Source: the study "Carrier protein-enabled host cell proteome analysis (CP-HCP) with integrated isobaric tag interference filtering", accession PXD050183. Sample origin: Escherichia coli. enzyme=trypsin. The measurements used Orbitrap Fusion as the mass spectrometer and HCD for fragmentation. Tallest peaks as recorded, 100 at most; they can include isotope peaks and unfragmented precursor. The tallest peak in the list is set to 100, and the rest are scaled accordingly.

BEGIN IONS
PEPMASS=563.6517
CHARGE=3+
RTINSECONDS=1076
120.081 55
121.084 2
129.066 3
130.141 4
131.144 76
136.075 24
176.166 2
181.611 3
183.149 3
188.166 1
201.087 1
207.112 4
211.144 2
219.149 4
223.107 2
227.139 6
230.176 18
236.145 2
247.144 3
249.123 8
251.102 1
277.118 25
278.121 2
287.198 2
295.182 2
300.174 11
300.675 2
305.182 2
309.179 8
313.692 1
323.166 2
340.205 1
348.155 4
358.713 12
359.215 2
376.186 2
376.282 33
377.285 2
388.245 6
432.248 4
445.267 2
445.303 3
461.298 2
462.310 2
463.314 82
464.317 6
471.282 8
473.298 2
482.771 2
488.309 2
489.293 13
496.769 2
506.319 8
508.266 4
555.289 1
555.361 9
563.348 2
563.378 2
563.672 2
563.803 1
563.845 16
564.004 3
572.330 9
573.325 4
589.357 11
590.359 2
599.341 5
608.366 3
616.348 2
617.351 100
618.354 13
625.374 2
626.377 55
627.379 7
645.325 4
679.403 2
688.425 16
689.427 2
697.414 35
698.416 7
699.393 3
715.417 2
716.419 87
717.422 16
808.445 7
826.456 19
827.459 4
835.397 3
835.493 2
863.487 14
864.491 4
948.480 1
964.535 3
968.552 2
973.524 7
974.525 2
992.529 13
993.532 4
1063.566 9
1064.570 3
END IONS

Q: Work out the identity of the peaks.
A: 120.081 is imm. F | 121.084 is imm. F isotope | 130.141 is reporter | 131.144 is reporter | 136.075 is imm. Y | 201.087 is internal-EA | 219.149 is internal-VF-CO | 223.107 is internal-YS-CO | 247.144 is internal-VF | 249.123 is internal-FE-CO | 251.102 is internal-YS | 277.118 is internal-FE | 278.121 is internal-FE isotope | 287.198 is b1 | 305.182 is y3-NH3^2 | 313.692 is y3^2 | 340.205 is y4-H2O^2 | 376.282 is y1 | 377.285 is y1 isotope | 388.245 is b2 | 445.303 is y2-H2O | 461.298 is a3 | 463.314 is y2 | 464.317 is y2 isotope | 471.282 is b3-H2O | 489.293 is b3 | 589.357 is a4 | 590.359 is a4 isotope | 599.341 is b4-H2O | 608.366 is y3-H2O | 617.351 is b4 | 618.354 is b4 isotope | 626.377 is y3 | 627.379 is y3 isotope | 679.403 is y4-H2O | 688.425 is a5 | 689.427 is a5 isotope | 697.414 is y4 | 698.416 is y4 isotope | 699.393 is b5-NH3 | 716.419 is b5 | 717.422 is b5 isotope | 808.445 is y5-H2O | 826.456 is y5 | 827.459 is y5 isotope | 835.493 is a6 | 863.487 is b6 | 864.491 is b6 isotope | 964.535 is a7 | 973.524 is y6 | 974.525 is y6 isotope | 992.529 is b7 | 993.532 is b7 isotope | 1063.566 is b8 | 1064.570 is b8 isotope

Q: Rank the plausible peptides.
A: (+229.16)-GTTQVFEAYSK(+229.16) - 99%

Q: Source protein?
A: Erythronate-4-phosphate dehydrogenase (pdxB, Q8XCR0), residues 266 to 276.

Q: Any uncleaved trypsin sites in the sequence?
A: No.

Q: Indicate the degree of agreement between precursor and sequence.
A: A theoretical m/z of 563.6468 puts the error at +8.6 ppm.

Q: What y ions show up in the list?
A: y1, y2, y3, y4, y5 and y6.